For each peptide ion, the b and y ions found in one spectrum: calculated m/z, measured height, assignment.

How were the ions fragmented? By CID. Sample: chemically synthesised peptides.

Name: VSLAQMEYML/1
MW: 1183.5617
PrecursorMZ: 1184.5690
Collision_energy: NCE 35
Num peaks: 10
499.29 30 b5+
555.25 20 y4+
630.33 60 b6+
686.29 30 y5+
759.37 170 b7+
814.35 70 y6+
885.38 40 y7+
922.43 669 b8+
998.47 70 y8+
1053.47 999 b9+

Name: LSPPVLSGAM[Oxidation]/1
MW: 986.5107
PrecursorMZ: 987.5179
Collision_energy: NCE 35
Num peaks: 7
494.23 40 y5+
607.38 50 b6+
690.35 10 y7+
694.41 30 b7+
751.43 40 b8+
787.40 999 y8+
822.47 150 b9+

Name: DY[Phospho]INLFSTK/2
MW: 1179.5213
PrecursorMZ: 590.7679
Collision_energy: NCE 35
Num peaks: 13
248.16 70 y2+
335.19 450 y3+
359.06 999 b2+
472.15 380 b3+
482.26 829 y4+
533.25 30 y8++
595.34 30 y5+
699.27 430 b5+
709.39 769 y6+
822.47 829 y7+
846.34 210 b6+
933.38 40 b7+
1034.42 20 b8+

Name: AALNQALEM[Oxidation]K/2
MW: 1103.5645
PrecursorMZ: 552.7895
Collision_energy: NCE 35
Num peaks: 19
256.17 151 b3+
294.15 454 y2+
304.16 61 y5++
368.19 61 y6++
370.21 151 b4+
423.19 636 y3+
425.21 151 y7++
481.75 999 y8++
498.27 272 b5+
517.27 484 y9++
536.27 726 y4+
569.30 182 b6+
607.31 545 y5+
682.39 303 b7+
735.37 333 y6+
811.43 121 b8+
849.41 636 y7+
958.47 333 b9+
962.50 151 y8+

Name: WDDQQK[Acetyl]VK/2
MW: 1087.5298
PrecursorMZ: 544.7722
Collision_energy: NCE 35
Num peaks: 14
246.18 180 y2+
302.11 270 b2+
394.22 20 y6++
416.29 270 y3+
417.14 160 b3+
422.19 10 b6++
451.73 10 y7++
471.72 20 b7++
672.40 200 y5+
673.26 150 b5+
787.43 999 y6+
843.36 90 b6+
902.46 350 y7+
942.43 340 b7+

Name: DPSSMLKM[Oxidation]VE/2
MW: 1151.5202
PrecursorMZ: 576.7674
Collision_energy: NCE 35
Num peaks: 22
213.09 50 b2+
247.13 100 y2+
300.12 80 b3+
318.18 100 y5++
383.70 30 y6++
387.15 70 b4+
394.16 40 y3+
427.21 40 y7++
453.71 270 b8++
470.73 130 y8++
503.24 999 b9++
518.19 130 b5+
519.25 340 y9++
522.26 240 y4+
631.28 250 b6+
635.34 250 y5+
759.37 150 b7+
766.38 220 y6+
853.42 110 y7+
906.41 310 b8+
940.45 70 y8+
1005.47 719 b9+

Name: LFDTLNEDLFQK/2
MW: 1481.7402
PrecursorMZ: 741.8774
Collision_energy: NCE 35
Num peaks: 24
261.16 90 b2+
275.17 50 y2+
376.19 140 b3+
422.24 240 y3+
477.23 140 b4+
503.76 20 y8++
535.32 140 y4+
554.29 30 y9++
590.32 250 b5+
611.80 60 y10++
650.35 290 y5+
685.34 100 y11++
704.36 100 b6+
779.39 270 y6+
833.40 80 b7+
893.44 999 y7+
948.43 100 b8+
1006.52 290 y8+
1061.52 160 b9+
1107.57 300 y9+
1208.58 90 b10+
1222.59 639 y10+
1336.64 120 b11+
1369.66 20 y11+

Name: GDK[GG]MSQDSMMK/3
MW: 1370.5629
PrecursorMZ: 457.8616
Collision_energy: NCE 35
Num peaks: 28
147.11 70 y1+
173.06 100 b2+
205.10 10 y3++
248.62 20 y4++
273.62 50 b4++
278.15 100 y2+
306.13 70 y5++
317.14 190 b5++
370.16 290 y6++
381.17 280 b6++
409.19 160 y3+
413.68 909 y7++
415.19 340 b3+
438.68 719 b7++
479.20 190 y8++
482.20 140 b8++
496.23 290 y4+
546.23 519 b4+
547.72 130 b9++
600.26 549 y9++
611.25 999 y5+
613.24 200 b10++
633.27 140 b5+
657.78 30 y10++
739.31 220 y6+
761.32 30 b6+
826.34 110 y7+
1094.42 10 b9+